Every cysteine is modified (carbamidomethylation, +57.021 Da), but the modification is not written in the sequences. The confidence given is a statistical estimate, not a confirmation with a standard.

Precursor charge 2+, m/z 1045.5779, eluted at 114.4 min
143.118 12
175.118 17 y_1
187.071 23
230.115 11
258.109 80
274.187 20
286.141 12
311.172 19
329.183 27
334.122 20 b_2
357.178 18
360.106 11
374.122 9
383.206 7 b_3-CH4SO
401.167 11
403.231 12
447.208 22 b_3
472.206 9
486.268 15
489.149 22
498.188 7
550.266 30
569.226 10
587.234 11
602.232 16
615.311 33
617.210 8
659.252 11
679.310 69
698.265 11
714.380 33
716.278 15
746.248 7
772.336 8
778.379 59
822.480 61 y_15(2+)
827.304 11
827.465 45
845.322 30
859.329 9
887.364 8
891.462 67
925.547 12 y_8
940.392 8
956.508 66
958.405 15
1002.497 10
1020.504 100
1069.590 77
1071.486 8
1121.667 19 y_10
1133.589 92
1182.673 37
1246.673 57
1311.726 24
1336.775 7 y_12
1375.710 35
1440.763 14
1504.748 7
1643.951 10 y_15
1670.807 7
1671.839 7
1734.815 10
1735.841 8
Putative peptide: M[+15.9949]WLPPLTNPVPLNELIAR
Certainty: 0.90
Modified residues: oxidation on M1
Precursor mass error: +0.9 ppm
Bond coverage: 6 of 17
Protein match: ESX-1 secretion system protein EccCb1 (eccCb1, P9WNB1)
Observed mass: 2089.141 Da
Stretches of unproven order: M1-W2, P4-L6, T7-N8, P9-V10, P11-A17
Probable second peptide in the scan: ADAVDDEELLELVEM[+15.9949]EVR (2+), giving b_2 187.071, b_3 258.109, y_2 274.187, b_4 357.178, y_3 403.231, b_5 472.206, y_4 550.266, b_6 587.234, y_5 679.310, b_7 716.278, y_6 778.379, b_8 845.322, y_7 891.462, b_9 958.405, y_8 1020.504, b_10 1071.486, y_9 1133.589, y_10 1246.673, y_11 1375.710, y_12 1504.748, y_14 1734.815

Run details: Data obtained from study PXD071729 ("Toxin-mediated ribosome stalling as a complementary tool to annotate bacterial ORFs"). The specimen is from Mycobacterium tuberculosis H37Rv. For digestion, trypsin was used. Instrument | Orbitrap Eclipse.